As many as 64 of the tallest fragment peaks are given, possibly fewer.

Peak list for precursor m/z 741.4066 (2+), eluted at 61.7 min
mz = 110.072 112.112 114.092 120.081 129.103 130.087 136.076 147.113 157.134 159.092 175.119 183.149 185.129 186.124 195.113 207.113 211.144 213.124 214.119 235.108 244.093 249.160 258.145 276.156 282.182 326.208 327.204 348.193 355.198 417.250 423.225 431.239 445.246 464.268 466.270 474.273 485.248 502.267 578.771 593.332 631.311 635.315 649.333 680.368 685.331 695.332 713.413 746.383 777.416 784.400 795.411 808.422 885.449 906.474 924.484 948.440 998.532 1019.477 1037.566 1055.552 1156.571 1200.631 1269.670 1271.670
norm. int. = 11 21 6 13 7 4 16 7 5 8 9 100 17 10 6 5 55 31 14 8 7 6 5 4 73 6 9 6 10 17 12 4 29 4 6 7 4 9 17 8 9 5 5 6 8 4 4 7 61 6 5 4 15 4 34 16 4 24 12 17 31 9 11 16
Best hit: [Delta:H(2)C(2)]-AIAYLFPSGLFEK
Confidence in the match: high
Not ruled out: none
Mods: an acetaldehyde adduct on the N-terminus
Calculated monoisotopic mass: 1480.7966 Da
Error: +1.4 ppm
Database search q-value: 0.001
Species: Homo sapiens
Measured neutral mass: 1480.799 Da
Residues whose order the peaks leave open: A1-I2, G9-L10
Identified fragments: {"imm(F)": 120.081, "y(1)-H2O": 129.103, "y(1)-NH3": 130.087, "imm(Y)": 136.076, "y(1)": 147.113, "int IA-CO": 157.134, "a(2)": 183.149, "int IA": 185.129, "int AY-CO": 207.113, "b(2)": 211.144, "int AY": 235.108, "y(2)-H2O": 258.145, "y(2)": 276.156, "b(3)": 282.182, "int IAY": 348.193, "int PSGL": 355.198, "a(4)": 417.250, "y(3)": 423.225, "b(4)": 445.246, "int PSGLF": 502.267, "y(5)": 593.332, "int PSGLFE": 631.311, "y(6)": 680.368, "y(7)": 777.416, "y(8)-H2O": 906.474, "y(8)": 924.484, "y(9)": 1037.566, "y(10)": 1200.631, "y(11)": 1271.670}

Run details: Sample organism: Homo sapiens. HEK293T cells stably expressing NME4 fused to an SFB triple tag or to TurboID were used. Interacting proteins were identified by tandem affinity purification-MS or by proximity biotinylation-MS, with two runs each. Experimental condition: strain: HEK293T; material: cells; treatment: bait: NME4. The digesting enzyme was trypsin. Spectra were recorded on Q Exactive HF using HCD fragmentation.